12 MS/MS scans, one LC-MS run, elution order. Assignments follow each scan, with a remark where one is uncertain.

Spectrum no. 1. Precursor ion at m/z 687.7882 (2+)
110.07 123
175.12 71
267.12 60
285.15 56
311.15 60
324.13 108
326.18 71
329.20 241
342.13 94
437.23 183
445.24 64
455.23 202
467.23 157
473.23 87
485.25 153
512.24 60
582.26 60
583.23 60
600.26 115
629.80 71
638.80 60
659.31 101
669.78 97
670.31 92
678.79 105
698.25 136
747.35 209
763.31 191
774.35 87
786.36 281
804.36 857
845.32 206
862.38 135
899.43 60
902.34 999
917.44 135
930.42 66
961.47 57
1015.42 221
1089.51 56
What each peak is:
175.12,y1
329.20,y3
445.24,a6
455.23,b6-H2O
473.23,b6
485.25,y5-H3PO4
512.24,b7-H2O
583.23,y5
600.26,y6-H3PO4
638.80,prec-H3PO4²⁺
659.31,b8-H2O
678.79,prec-H2O²⁺
698.25,y6
747.35,y7-H3PO4
774.35,b9-H2O
804.36,y8-H3PO4
845.32,y7
902.34,y8
917.44,y9-H3PO4
1015.42,y9
Shortlist:
#1 GGGSTLGFDSS(+79.97)PGR, very likely, 85%
#2 GGGSTLGFDS(+79.97)SPGR, long shot, 10%
Mods: phosphorylation on S11; Calculated mass: 1373.5613 Da; Observed mass: 1373.562 Da

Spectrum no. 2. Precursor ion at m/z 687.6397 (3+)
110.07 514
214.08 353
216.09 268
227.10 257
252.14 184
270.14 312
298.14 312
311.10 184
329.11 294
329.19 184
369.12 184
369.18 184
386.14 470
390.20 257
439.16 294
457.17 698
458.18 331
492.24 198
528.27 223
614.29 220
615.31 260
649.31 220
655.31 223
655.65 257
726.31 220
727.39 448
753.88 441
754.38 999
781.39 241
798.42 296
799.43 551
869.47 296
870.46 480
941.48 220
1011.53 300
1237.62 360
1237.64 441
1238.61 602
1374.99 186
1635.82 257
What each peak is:
110.07,H immonium
214.08,b3-H3PO4
298.14,int. PEA
329.11,b4-H3PO4
386.14,b5-H3PO4
457.17,b6-H3PO4
614.29,y6
726.31,b9-H3PO4
727.39,y7
753.88,y16²⁺
781.39,y8-NH3
798.42,y8
869.47,y9
1011.53,y11
1237.64,y13
Shortlist:
#1 S(+79.97)SGDGAPATPEAAAAISAGSHR, likely, 75%
#2 SS(+79.97)GDGAPATPEAAAAISAGSHR, long shot, 15%
Observed mass: 2059.897 Da

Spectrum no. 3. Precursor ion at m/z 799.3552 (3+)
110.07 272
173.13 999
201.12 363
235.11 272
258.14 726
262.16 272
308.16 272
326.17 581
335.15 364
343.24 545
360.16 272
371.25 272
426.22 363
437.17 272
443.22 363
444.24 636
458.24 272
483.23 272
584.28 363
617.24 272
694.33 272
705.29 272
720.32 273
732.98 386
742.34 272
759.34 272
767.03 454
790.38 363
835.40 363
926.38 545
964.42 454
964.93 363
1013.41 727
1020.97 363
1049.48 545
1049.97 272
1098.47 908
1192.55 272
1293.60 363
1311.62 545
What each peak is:
110.07,H immonium
173.13,a2
258.14,b3
326.17,y7²⁺
705.29,y15²⁺
720.32,y16-H3PO4²⁺
926.38,y20²⁺
964.42,y22-H3PO4²⁺
1013.41,y22²⁺
1020.97,y23-H3PO4²⁺
1049.48,y24-H3PO4²⁺
1098.47,y24²⁺
1311.62,y15-H3PO4
Shortlist:
#1 SIGLSSGGAEQPHGGEGGS(+79.97)VGGSFGK, toss-up, 45%
#2 SIGLSSGGAEQPHGGEGGSVGGS(+79.97)FGK, long shot, 15%
Observed mass: 2395.044 Da

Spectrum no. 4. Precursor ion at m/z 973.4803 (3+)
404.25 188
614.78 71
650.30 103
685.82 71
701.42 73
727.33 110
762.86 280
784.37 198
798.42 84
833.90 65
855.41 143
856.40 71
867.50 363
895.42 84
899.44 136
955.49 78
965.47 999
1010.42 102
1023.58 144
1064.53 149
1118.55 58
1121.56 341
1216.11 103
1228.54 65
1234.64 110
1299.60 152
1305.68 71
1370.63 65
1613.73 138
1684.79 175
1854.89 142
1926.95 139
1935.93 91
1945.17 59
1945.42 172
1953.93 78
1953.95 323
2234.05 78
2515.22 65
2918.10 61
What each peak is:
404.25,y4
614.78,b11²⁺
650.30,b12²⁺
685.82,b13²⁺
701.42,y7
727.33,b14-H2O²⁺
762.86,b15-H2O²⁺
833.90,b17-H2O²⁺
867.50,y9-H3PO4
895.42,b8
899.44,b18²⁺
965.47,y9
1010.42,b9
1023.58,y11-H3PO4
1064.53,y10
1121.56,y11
1228.54,b11
1234.64,y12
1299.60,b12
1305.68,y13
1370.63,b13
1613.73,b16
1684.79,b17
1854.89,b19
1935.93,b20-H2O
1953.95,b20
2515.22,b25
Shortlist:
#1 HVAEEETVDFAAATAAALGVPS(+79.97)PTVSLGK, very likely, 90%
Mods: phosphorylation on S22; Calculated mass: 2917.4110 Da; Observed mass: 2917.419 Da

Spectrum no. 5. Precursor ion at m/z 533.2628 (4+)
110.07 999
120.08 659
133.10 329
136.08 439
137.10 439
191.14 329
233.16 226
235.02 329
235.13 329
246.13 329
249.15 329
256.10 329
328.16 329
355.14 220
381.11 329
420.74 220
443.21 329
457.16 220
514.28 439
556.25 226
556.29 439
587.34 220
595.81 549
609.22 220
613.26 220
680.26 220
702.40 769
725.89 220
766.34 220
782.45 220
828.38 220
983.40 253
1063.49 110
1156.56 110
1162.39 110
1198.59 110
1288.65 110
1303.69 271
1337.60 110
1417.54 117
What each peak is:
110.07,H immonium
120.08,F immonium
136.08,Y immonium
514.28,y9²⁺
556.29,int. PHAHI
595.81,y10²⁺
609.22,b5
680.26,b6
702.40,y6
725.89,y12²⁺
1303.69,y11
Shortlist:
#1 DC(+57.02)LYGAFIYSTHPHAHIK, very likely, 90%
Mods: carbamidomethylation on C2; Calculated mass: 2129.0153 Da; Observed mass: 2129.022 Da

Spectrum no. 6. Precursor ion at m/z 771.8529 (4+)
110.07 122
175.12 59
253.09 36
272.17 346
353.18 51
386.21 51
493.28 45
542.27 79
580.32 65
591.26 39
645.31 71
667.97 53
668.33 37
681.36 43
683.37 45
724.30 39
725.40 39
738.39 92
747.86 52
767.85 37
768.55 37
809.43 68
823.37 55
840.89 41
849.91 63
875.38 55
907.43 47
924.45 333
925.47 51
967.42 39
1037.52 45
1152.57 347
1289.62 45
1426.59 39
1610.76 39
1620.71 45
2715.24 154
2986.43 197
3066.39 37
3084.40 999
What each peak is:
110.07,H immonium
253.09,int. DH
272.17,y2
493.28,y8-H3PO4²⁺
542.27,y8²⁺
580.32,b4
591.26,y9-NH3²⁺
645.31,b11²⁺
667.97,b17³⁺
668.33,y10²⁺
681.36,b5
724.30,y5
725.40,y6-H3PO4
738.39,b6
809.43,b7
823.37,y6
875.38,b15²⁺
907.43,b8-NH3
924.45,b8
1037.52,b9
1152.57,b10
1289.62,b11
1610.76,y13-H3PO4
1620.71,b14
2715.24,b23-H3PO4
Shortlist:
#1 RFLYTGADLDHSEDEHDFIVERS(+79.97)PR, toss-up, 50%
#2 RFIYTGADLDHSEDEHDFIVERS(+79.97)PR, toss-up, 50%
Observed mass: 3083.382 Da

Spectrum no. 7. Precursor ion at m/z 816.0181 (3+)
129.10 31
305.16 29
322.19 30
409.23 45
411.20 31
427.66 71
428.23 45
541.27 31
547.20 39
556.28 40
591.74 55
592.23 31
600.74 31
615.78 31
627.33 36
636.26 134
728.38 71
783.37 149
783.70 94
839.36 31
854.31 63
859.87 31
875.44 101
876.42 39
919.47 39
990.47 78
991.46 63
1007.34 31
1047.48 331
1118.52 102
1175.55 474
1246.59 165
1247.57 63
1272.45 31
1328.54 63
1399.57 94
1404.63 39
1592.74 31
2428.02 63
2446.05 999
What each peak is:
305.16,y2-NH3
322.19,y2
411.20,b3-NH3
427.66,b7²⁺
428.23,b3
556.28,y4
591.74,b11-H2O²⁺
592.23,b11-NH3²⁺
600.74,b11²⁺
615.78,b13-H3PO4²⁺
627.33,y5
636.26,b12²⁺
728.38,y6
783.37,prec-H3PO4³⁺
854.31,b7
875.44,y7
990.47,y8
1047.48,y9
1118.52,y10
1175.55,y11
1246.59,y12
1328.54,b13
1399.57,b14
1404.63,y14
1592.74,y16
2446.05,prec
Shortlist:
#1 RRDS(+79.97)SGDTSSAAGAGDFTAFSFR, toss-up, 55%
#2 RRDSS(+79.97)GDTSSAAGAGDFTAFSFR, toss-up, 45%
Observed mass: 2445.032 Da

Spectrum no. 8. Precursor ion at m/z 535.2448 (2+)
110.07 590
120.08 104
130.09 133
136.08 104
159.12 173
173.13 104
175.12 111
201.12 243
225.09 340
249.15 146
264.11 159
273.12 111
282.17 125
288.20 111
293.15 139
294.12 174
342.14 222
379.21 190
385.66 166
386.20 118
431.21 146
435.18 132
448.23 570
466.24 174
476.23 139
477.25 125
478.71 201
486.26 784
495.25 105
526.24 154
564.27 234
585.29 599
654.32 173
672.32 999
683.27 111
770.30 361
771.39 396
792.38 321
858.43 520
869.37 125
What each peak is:
110.07,H immonium
120.08,F immonium
175.12,y1
201.12,b2
293.15,y5-H3PO4²⁺
342.14,y5²⁺
379.21,y3
385.66,y6²⁺
386.20,y7-H3PO4²⁺
435.18,y7²⁺
448.23,y4-H3PO4
478.71,y8²⁺
486.26,prec-H3PO4²⁺
526.24,prec-H2O²⁺
585.29,y5-H3PO4
672.32,y6-H3PO4
683.27,y5
770.30,y6
771.39,y7-H3PO4
858.43,y8-H3PO4
869.37,y7
Shortlist:
#1 LSVSHS(+79.97)FGR, near certain, 99%
Mods: phosphorylation on S6; Calculated mass: 1068.4754 Da; Observed mass: 1068.475 Da

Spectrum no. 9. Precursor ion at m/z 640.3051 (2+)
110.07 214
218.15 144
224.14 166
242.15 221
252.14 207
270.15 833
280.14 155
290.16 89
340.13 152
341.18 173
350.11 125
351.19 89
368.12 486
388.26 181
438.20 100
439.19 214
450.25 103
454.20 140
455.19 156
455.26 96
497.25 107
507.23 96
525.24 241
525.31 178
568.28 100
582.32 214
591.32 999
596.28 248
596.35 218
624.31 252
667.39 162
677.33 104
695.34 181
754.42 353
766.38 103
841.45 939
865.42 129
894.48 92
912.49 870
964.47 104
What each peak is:
110.07,H immonium
242.15,int. AVA
270.15,b3-H3PO4
280.14,int. AAH
290.16,y6-NH3²⁺
340.13,a3
341.18,b4-H3PO4
350.11,b3-H2O
368.12,b3
388.26,y4
525.31,y5
591.32,prec-H3PO4²⁺
596.35,y6
667.39,y7
754.42,y8
841.45,y9
865.42,b10-H3PO4
894.48,y10-H2O
912.49,y10
Shortlist:
#1 S(+79.97)SLASSAAHAVAK, toss-up, 60%
#2 SS(+79.97)LASSAAHAVAK, long shot, 35%
Observed mass: 1278.596 Da

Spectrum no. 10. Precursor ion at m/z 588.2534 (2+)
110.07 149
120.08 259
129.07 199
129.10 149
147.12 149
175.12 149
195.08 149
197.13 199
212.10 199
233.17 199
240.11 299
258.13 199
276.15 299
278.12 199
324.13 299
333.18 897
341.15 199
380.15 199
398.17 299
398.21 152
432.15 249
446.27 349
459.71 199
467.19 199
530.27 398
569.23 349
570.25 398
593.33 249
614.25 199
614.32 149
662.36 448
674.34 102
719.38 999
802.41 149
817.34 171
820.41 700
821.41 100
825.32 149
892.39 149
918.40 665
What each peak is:
120.08,F immonium
276.15,y2
333.18,y3
341.15,b3-H2O
398.17,b4-H2O
446.27,y4
459.71,y8²⁺
593.33,y5
662.36,y6-H3PO4
719.38,y7-H3PO4
817.34,y7
820.41,y8-H3PO4
825.32,b7-H2O
918.40,y8
Shortlist:
#1 EQTGS(+79.97)FLGEK, very likely, 95%
Mods: phosphorylation on S5; Calculated mass: 1174.4907 Da; Observed mass: 1174.492 Da

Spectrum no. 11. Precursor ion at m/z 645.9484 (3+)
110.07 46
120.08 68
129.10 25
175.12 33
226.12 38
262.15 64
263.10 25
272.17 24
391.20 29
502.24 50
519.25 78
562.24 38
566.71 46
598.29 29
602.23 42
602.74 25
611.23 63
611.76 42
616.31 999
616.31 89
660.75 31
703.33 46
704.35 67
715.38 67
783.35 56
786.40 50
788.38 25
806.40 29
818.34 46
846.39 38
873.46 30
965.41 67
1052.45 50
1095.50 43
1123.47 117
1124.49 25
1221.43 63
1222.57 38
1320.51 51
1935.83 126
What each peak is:
120.08,F immonium
175.12,y1
226.12,int. PQ
262.15,y2
263.10,b2
391.20,y3
519.25,y4
562.24,b10-H3PO4²⁺
566.71,b9-H2O²⁺
598.29,y5-H2O
602.23,b10-H2O²⁺
611.23,b10²⁺
616.31,y5
660.75,b11²⁺
715.38,y6
786.40,y7
788.38,y14-H3PO4²⁺
873.46,y8
965.41,b8-H3PO4
1052.45,b9-H3PO4
1123.47,b10-H3PO4
1222.57,b11-H3PO4
1320.51,b11
1935.83,prec
Shortlist:
#1 FDS(+79.97)FRSQDSAVPQESR, toss-up, 50%
#2 FDSFRS(+79.97)QDSAVPQESR, toss-up, 45%
Observed mass: 1934.823 Da

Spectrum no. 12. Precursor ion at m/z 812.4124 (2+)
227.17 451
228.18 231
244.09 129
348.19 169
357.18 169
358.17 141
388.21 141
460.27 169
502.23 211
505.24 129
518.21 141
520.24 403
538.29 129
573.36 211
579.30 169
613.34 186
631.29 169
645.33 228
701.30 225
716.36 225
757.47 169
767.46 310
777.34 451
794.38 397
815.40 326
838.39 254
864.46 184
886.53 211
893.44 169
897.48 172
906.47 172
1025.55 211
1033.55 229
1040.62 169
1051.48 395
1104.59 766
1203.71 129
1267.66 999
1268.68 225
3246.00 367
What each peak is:
244.09,b3
348.19,int. ALY
357.18,b4
460.27,y4
502.23,b5-H2O
520.24,b5
573.36,y5
757.47,y7
886.53,y8
1033.55,y9
1051.48,b10
1104.59,y10
1267.66,y11
Shortlist:
#1 GDALYAM(+15.99)ELALALEK, very likely, 90%
Mods: oxidation on M7; Calculated mass: 1622.8226 Da; Observed mass: 1622.810 Da

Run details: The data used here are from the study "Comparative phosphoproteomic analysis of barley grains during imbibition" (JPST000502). Sample details: organism: Hordeum vulgare; strain: Golden Promise; material: embryo; extract: phosphopeptide enrichment (HAMMOC, titania). The digest was prepared with trypsin. Measured on TripleTOF 5600.